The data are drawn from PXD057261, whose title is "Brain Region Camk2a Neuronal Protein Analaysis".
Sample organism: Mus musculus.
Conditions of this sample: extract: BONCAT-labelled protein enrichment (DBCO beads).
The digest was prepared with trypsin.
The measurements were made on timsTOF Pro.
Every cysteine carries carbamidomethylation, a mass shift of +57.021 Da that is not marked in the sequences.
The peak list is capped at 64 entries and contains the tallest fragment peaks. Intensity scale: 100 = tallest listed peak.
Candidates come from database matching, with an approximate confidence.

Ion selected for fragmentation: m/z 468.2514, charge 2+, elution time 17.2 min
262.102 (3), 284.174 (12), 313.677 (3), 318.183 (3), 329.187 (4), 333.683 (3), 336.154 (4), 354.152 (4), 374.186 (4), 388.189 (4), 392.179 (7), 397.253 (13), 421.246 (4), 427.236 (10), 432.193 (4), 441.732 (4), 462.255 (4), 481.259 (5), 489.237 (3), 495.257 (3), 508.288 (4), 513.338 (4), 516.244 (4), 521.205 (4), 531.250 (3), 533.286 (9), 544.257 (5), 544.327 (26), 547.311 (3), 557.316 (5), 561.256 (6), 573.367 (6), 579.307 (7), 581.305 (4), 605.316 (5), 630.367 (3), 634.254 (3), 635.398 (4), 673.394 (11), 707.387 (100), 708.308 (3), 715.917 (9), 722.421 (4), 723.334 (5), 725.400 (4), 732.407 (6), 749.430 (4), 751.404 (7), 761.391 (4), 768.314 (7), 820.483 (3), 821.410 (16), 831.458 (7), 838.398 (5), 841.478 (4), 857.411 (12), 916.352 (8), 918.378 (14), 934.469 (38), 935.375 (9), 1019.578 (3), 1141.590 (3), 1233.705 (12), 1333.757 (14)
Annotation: 284.174 is y_2; 397.253 is y_3; 544.327 is y_4; 707.387 is y_5; 820.483 is y_6; 392.179 is b_3
Match: DIYFLHK (good, 95%)
Calculated mass: 934.4913 Da; Matched intensity: 31%; Cleavages seen: 5 of 6; Protein match: RasGEF domain family, member 1A (Rasgef1a, A0A0N4SVR5); Location: 405-411; Neutral mass: 934.488 Da